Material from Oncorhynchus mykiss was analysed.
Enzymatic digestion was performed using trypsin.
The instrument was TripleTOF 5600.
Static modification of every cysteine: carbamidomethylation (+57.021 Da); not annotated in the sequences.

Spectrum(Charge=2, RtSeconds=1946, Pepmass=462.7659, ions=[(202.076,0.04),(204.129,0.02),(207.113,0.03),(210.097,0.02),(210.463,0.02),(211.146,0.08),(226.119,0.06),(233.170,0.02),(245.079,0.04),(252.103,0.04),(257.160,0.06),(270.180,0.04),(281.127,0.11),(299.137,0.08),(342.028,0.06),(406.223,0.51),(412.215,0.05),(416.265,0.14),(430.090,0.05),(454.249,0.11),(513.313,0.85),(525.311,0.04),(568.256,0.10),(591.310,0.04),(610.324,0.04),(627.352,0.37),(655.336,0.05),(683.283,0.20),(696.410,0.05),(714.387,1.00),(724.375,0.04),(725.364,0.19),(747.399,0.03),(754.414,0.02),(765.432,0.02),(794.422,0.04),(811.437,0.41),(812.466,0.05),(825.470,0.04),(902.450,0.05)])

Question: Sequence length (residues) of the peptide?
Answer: Residues: 9.

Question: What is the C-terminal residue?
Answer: Arginine, R.

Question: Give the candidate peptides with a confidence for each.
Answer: LPSNPGALR (prob. 0.99)

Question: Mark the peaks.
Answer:
714.39  y7
513.31  y5
406.22  y8++
811.44  y8
627.35  y6
416.27  y4
454.25  parent-NH3++
299.14  PSN internal
211.15  b2
226.12  PGA internal
257.16  y5++
412.22  b4
610.32  y6-NH3
794.42  y8-NH3
270.18  a3

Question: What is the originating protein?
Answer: Collagen alpha-2(VI) chain (A0A8K9XBV1), residues 131 to 139; the same sequence is also encoded elsewhere (other genes: 2).

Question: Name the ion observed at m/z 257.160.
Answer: The peak at m/z 257.160 is y5++: the last 5 residues (PGALR), charge 2+.

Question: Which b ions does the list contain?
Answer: b2 and b4.